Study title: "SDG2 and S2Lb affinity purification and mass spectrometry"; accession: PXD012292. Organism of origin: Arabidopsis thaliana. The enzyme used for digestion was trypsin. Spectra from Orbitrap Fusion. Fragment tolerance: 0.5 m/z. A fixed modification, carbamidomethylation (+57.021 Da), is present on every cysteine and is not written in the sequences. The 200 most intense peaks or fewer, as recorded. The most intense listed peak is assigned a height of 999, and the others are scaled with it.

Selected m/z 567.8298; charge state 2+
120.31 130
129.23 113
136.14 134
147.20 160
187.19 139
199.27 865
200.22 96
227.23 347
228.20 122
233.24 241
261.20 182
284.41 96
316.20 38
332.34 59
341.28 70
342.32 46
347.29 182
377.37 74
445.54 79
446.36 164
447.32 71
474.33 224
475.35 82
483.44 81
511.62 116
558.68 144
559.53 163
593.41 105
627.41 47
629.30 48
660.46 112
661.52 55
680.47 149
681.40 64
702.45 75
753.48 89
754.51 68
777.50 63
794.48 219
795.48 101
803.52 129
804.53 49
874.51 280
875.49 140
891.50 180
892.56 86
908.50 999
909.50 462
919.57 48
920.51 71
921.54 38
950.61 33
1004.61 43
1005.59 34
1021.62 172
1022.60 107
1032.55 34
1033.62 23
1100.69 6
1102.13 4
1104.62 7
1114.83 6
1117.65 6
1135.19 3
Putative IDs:
  LLNNSFVSIK [very strong]
Elemental formula: C52H87N13O15
Calculated monoisotopic mass: 1133.6445 Da
Precursor error: +0.5 ppm
Bonds covered: 8 of 9
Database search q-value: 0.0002
Neutral mass: 1133.645 Da
Assignments: 147.20: y1; 347.29: y3; 446.36: y4; 593.41: y5; 680.47: y6; 794.48: y7; 908.50: y8; 1021.62: y9; 511.62: y9 2+; 227.23: b2; 341.28: b3; 129.23: y1-H2O; 777.50: y7-NH3; 891.50: y8-NH3; 1004.61: y9-NH3; 199.27: a2; 558.68: precursor-H2O 2+; 681.40: y6 M+1; 795.48: y7 M+1; 892.56: y8-NH3 M+1; 909.50: y8 M+1; 1005.59: y9-NH3 M+1; 1022.60: y9 M+1